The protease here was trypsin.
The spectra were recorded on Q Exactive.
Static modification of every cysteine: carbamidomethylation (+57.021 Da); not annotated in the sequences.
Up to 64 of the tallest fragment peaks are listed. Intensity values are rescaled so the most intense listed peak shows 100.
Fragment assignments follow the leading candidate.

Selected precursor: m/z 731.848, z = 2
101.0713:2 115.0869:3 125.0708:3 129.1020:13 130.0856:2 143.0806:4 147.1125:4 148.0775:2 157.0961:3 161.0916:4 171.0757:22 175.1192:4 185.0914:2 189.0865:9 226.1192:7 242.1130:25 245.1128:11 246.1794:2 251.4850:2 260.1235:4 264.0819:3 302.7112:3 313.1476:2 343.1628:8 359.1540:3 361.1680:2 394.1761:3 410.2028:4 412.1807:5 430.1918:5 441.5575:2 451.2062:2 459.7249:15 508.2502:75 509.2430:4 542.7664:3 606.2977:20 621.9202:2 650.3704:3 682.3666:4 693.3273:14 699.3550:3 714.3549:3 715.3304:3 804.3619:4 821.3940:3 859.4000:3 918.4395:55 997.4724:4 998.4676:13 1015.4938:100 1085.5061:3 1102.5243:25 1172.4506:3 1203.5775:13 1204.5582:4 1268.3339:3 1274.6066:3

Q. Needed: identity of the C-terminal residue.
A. Residue: arginine (R).

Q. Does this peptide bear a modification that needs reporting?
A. No, nothing to report.

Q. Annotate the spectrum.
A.
1015.4938,y9
508.2502,y9^2
918.4395,y8
1102.5243,y10
242.1130,b3-18
171.0757,b2-18
606.2977,y5
459.7249,y8^2
693.3273,y6
998.4676,y9-17
1203.5775,y11
189.0865,b2
343.1628,b4-18
226.1192,PQ internal
430.1918,b5-18
175.1192,y1
260.1235,b3
997.4724,y9-18
804.3619,y7-17
509.2430,y4
161.0916,a2
410.2028,SPPQ internal
157.0961,SP-28 internal
1085.5061,y10-17
1274.6066,y12
821.3940,y7
542.7664,y10-18^2
185.0914,SP internal
313.1476,PQS internal
101.0713,imm(Q)
361.1680,b4
451.2062,y8-17^2

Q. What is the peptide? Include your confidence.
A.
1) TSATSPPQSPGYNR | very high, 99%

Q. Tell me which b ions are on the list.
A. b2, b3 and b4.

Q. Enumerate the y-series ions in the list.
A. y1, y4, y5, y6, y7, y8, y9, y10, y11 and y12.